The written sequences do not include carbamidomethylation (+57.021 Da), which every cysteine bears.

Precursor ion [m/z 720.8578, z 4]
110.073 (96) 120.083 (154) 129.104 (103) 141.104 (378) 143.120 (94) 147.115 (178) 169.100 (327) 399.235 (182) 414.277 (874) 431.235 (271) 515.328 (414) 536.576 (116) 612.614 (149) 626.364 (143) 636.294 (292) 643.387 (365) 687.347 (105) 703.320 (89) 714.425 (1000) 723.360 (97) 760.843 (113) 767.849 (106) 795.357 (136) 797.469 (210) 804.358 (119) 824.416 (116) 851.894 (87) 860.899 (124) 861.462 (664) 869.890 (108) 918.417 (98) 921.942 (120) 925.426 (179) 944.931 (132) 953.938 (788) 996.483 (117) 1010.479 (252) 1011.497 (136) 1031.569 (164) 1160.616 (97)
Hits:
* APFGGGVHTPEM[+15.9949]HADSLEGLM[+15.9949]AQTPGLK: 99%
Elemental formula: C124H194N34O41S2; Precursor mass error: +15.2 ppm; Matched intensity: 85%; From protein: Alpha-ketoacid dehydrogenase subunit beta (pdhB, A0A1D2LSI4); Location: 117-144; Species: Brochothrix thermosphacta; Measured neutral mass: 2879.402 Da
Ion assignments:
* 714.43 = y7
* 414.28 = y4
* 953.94 = b19 2+
* 861.46 = y8
* 515.33 = y5
* 141.10 = a2
* 643.39 = y6
* 169.10 = b2
* 636.29 = b19 3+
* 431.24 = y8 2+
* 1010.48 = b20 2+
* 399.24 = y8-CH4SO 2+
* 925.43 = b18 2+
* 147.12 = y1
* 1031.57 = y10
* 120.08 = immonium F
* 626.36 = y6-NH3
* 795.36 = b16-H2O 2+
* 944.93 = b19-H2O 2+
* 860.90 = b17 2+
* 804.36 = b16 2+
* 536.58 = b16 3+
* 824.42 = b9
* 760.84 = b15 2+
* 129.10 = y1-H2O
* 1160.62 = y11
* 110.07 = immonium H
* 851.89 = b17-H2O 2+

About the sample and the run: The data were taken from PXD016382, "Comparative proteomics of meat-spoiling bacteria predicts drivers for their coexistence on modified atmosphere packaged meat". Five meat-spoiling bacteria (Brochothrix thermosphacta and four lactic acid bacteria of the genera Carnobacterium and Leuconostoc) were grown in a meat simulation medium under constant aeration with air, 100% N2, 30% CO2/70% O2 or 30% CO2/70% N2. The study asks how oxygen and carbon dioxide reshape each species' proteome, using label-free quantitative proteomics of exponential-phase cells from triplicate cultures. Protease for the digest: trypsin. Instrument: Q Exactive HF-X (fragmentation by HCD).